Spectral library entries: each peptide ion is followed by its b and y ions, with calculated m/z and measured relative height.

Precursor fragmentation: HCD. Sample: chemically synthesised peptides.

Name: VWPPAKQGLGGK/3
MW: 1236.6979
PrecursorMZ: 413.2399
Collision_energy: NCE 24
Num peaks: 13
147.1128 1 y1
204.1343 1 y2
261.1557 1 y3
286.1550 12 b2
379.7296 1 y8(2+)
428.2560 17 y9(2+)
431.2613 1 y5
476.7823 100 y10(2+)
559.3198 1 y6
569.8220 2 y11(2+)
687.4148 1 y7
758.4519 2 y8
855.5047 5 y9

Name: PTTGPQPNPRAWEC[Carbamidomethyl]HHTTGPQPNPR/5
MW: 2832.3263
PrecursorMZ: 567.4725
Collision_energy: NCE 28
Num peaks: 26
175.1190 1 y1
199.1077 6 b2
242.1373 15 y4(2+)
272.1717 9 y2
300.1554 1 b3
354.6930 1 y6(2+)
357.1768 6 b4
383.2037 1 y7(2+)
386.2146 5 y3
454.2296 1 b5
483.2674 100 y4
577.2670 2 b15(3+)
582.2882 3 b6
611.3260 2 y5
622.9532 2 b16(3+)
656.6358 2 b17(3+)
680.9905 2 y17(3+)
690.3184 3 b18(3+)
709.3256 35 b19(3+)
716.8521 1 b13(2+)
719.0048 2 y18(3+)
741.6765 3 b20(3+)
751.3557 7 y19(3+)
784.3627 7 b21(3+)
793.3839 1 b8
865.3968 1 b15(2+)

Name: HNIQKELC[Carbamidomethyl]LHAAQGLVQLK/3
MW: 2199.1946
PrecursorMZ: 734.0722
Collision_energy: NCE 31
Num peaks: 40
147.1128 35 y1
252.1091 100 b2
260.1969 37 y2
365.1932 31 b3
388.2554 30 y3
432.2403 2 b7(2+)
487.3239 19 y4
493.2518 19 b4
512.2557 11 b8(2+)
532.8142 30 y10(2+)
568.7977 6 b9(2+)
589.3562 3 y11(2+)
600.4079 3 y5
621.3467 8 b5
637.3271 45 b10(2+)
657.4294 19 y6
669.3715 3 y12(2+)
672.8457 36 b11(2+)
708.3643 22 b12(2+)
725.9136 14 y13(2+)
750.3893 3 b6
772.3936 21 b13(2+)
785.4880 15 y7
790.4349 13 y14(2+)
800.9043 35 b14(2+)
854.4824 19 y15(2+)
856.5251 52 y8
863.4734 9 b7
906.9805 50 b16(2+)
918.5117 18 y16(2+)
927.5622 62 y9
971.0098 36 b17(2+)
975.0536 34 y17(2+)
1023.5040 12 b8
1027.5519 8 b18(2+)
1032.0752 23 y18(2+)
1064.6211 25 y10
1136.5881 16 b9
1177.7052 7 y11
1337.7358 3 y12

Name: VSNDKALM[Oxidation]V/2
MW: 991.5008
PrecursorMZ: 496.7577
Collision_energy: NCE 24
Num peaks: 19
118.0863 12 y1
187.1077 58 b2
265.1216 35 y2
301.1506 2 b3
364.7005 4 b7(2+)
378.2057 6 y3
403.7075 6 y7(2+)
416.1776 6 b4
438.2182 88 b8(2+)
447.2235 9 y8(2+)
449.2428 4 y4
544.2725 5 b5
577.3378 7 y5
615.3097 9 b6
692.3647 16 y6
728.3937 45 b7
806.4077 100 y7
875.4291 38 b8
893.4397 99 y8

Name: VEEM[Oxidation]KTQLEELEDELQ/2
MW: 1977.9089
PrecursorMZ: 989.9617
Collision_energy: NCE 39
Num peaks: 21
147.0764 100 y1
229.1183 40 b2
260.1605 44 y2
358.1609 48 b3
389.2031 1 y3
504.2300 1 y4
505.1963 11 b4
552.7657 4 b9(2+)
617.2870 6 b10(2+)
633.2913 7 b5
734.3389 7 b6
746.3567 1 y6
811.3849 1 y13(2+)
862.3975 8 b7
940.4275 2 y15(2+)
975.4816 4 b8
1104.5242 4 b9
1233.5668 5 b10
1346.6322 1 y11
1346.6508 1 b11
1590.7203 1 b13